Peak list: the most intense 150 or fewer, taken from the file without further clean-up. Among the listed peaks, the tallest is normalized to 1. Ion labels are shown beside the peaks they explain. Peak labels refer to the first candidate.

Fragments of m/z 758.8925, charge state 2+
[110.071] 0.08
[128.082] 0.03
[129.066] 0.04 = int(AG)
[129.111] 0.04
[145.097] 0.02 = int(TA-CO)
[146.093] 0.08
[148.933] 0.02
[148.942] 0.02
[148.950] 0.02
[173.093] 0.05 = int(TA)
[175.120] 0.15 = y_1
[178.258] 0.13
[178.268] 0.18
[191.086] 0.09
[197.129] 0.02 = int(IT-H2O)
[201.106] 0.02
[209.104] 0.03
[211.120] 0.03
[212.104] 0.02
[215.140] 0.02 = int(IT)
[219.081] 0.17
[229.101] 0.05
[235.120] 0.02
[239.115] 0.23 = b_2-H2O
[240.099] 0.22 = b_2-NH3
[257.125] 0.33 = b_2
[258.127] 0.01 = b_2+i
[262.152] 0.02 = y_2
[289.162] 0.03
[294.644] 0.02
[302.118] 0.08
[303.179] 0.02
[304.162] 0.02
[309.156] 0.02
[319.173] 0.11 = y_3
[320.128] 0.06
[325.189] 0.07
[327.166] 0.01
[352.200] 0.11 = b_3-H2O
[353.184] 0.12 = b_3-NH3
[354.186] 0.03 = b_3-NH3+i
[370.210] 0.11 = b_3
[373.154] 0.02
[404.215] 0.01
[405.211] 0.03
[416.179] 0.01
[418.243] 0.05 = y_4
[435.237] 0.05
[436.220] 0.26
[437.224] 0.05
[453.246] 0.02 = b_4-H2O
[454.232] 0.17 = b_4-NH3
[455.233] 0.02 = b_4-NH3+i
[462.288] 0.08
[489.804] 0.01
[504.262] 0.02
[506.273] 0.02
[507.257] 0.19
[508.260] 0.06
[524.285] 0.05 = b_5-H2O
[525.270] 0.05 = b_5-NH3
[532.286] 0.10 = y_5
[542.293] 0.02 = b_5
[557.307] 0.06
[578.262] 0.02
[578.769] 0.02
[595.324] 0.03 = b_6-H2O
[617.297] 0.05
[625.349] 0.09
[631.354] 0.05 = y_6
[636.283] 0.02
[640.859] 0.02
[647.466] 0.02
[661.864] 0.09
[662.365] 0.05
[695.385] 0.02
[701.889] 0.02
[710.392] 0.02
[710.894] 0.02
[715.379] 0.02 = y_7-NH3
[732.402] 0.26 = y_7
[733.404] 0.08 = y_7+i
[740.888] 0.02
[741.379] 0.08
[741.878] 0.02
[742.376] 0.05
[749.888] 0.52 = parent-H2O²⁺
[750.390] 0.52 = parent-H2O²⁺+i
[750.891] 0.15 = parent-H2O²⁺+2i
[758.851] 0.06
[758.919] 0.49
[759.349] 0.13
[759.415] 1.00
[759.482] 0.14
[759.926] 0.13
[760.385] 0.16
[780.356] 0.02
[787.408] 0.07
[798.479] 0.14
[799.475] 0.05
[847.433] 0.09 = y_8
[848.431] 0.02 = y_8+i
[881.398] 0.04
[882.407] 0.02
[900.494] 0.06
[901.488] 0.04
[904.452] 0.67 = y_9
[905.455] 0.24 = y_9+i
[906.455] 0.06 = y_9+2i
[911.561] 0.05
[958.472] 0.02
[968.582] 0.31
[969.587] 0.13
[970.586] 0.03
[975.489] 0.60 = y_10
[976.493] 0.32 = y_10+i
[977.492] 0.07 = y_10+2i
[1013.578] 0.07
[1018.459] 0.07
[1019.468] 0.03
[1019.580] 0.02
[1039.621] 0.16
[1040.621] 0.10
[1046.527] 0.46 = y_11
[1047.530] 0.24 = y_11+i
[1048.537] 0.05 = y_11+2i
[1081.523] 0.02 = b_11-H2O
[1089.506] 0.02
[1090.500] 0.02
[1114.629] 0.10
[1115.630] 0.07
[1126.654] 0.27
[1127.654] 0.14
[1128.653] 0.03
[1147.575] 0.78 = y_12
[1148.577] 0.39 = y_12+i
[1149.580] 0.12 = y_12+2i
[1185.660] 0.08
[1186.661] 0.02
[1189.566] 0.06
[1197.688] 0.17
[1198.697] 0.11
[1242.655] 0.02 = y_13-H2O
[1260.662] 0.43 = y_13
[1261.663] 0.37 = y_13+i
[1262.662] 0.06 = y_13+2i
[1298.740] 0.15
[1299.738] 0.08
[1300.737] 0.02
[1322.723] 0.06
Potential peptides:
1) QQITAAGDTVNVGSR (confidence 99%)
PTMs: none
Formula: C61H105N21O24
Precursor mass error: +4.2 ppm
Cleavages seen: 13 of 14
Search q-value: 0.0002
Protein match: Adenylate cyclase protein (RHE_CH02180, Q2K874)
Position in protein: 545-559
Protein's organism: Rhizobium etli
Measured neutral mass: 1515.770 Da

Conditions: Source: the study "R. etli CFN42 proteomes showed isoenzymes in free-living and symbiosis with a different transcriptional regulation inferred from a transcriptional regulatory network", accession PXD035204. The origin of the sample is Rhizobium etli CFN 42. Sample details: strain: CFN42; material: bacteroids from root nodules; setting: symbiosis with Phaseolus vulgaris; time: 18 days post-inoculation. Protein digestion was performed with trypsin. The instrument was LTQ, and the fragmentation method was HCD.